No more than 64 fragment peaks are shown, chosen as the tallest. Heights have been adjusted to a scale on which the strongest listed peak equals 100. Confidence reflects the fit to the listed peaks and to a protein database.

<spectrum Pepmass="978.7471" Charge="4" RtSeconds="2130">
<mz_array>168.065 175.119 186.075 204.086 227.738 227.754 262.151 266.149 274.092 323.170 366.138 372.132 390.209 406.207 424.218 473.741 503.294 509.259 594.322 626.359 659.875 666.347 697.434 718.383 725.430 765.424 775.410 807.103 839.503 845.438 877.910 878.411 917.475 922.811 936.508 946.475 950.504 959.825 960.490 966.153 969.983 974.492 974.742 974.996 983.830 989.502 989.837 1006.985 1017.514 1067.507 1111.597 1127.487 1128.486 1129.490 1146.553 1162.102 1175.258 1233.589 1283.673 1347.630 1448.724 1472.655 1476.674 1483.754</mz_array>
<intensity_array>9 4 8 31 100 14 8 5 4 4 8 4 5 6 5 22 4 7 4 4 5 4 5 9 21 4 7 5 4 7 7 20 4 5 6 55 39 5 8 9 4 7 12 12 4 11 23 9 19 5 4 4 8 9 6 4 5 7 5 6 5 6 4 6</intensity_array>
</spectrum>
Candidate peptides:
1) RVEIQVPKPAEAPNC[Carbamidomethyl]PLPPQTLENSEAPMSQLQSR, confident
PTMs: carbamidomethylation on C15 | Chemical formula: C167H275N49O55S2 | Precursor mass error: -2.0 ppm | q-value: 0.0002 | Stretches of unproven order: R1-Q5, P7-A12, P13-N14, P16-L17, P18-Q20, P28-M29, S30-Q31
Peaks accounted for: y8 at 946.475, b17^2+ at 950.504, b27^3+ 13C at 989.837, y8^2+ at 473.741, b6 at 725.430, y9 at 1017.514, precursor-NH3^4+ 13C2 at 974.996, precursor-NH3^4+ 13C at 974.742, b27^3+ at 989.502, y6 at 718.383, y18^2+ at 1006.985, y2 at 262.151, y11 at 1233.589, precursor-NH3^4+ at 974.492, y9^2+ at 509.259, b15^2+ at 845.438, y10 at 1146.553, b27^2+ at 1483.754, y12 at 1347.630, b25^3+ at 922.811, y3 at 390.209, a6 at 697.434, b12^2+ at 659.875, int(PPQT) at 424.218, int(PPQ) at 323.170, b14^2+ at 765.424, y13 at 1476.674, b5 at 626.359, y4 at 503.294, int(PNC[Carbamidomethyl]) at 372.132, b21^2+ at 1162.102, y1 at 175.119, int(PKPAEA) at 594.322, int(PPQTLE) at 666.347, b20^2+ at 1111.597

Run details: The protease used was trypsin. Tandem mass spectra were obtained by HCD.